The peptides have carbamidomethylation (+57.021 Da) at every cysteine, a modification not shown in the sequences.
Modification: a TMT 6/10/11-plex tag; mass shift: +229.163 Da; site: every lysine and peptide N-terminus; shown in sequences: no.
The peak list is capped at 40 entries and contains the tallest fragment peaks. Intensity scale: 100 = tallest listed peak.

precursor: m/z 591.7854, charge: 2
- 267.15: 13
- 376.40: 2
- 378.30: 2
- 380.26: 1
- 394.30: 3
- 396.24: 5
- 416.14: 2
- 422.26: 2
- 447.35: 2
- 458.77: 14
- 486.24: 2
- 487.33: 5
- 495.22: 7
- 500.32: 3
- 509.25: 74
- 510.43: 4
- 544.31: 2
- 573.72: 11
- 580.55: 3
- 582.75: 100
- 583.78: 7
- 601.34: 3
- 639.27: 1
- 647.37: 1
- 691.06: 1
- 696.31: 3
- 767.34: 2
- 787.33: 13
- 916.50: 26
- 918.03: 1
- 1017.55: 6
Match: DAAGGWETF
Assignment confidence: very high, 99%
Formula: C51[13C]4H76N11[15N]O17 | Calculated mass: 1181.5556 Da | Matched intensity: 56% | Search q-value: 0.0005 | Source protein: Fascin-like domain-containing protein (PAPYR_8497, A0ABQ8UF56) | Residues: 336-344 | Organism: Paratrimastix pyriformis | Precursor neutral mass: 1181.556 Da | Peptide ends: one end was not made by the enzyme | Order taken from the database: D1-A3
What each peak is: 267.15 y2, 378.30 y3-H2O, 396.24 y3, 487.33 b3, 544.31 b4, 582.75 precursor-H2O++, 601.34 b5, 696.31 y6, 787.33 b6, 916.50 b7, 1017.55 b8

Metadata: The sample was obtained from Paratrimastix pyriformis. Sample details: material: cells; tmt channels: differential centrifugation subcellular fractions (LOPIT). Digestion was done with trypsin. Tandem mass spectra were obtained on Orbitrap Fusion by means of CID fragmentation. Fragment masses are of low resolution, good to about 0.5 m/z.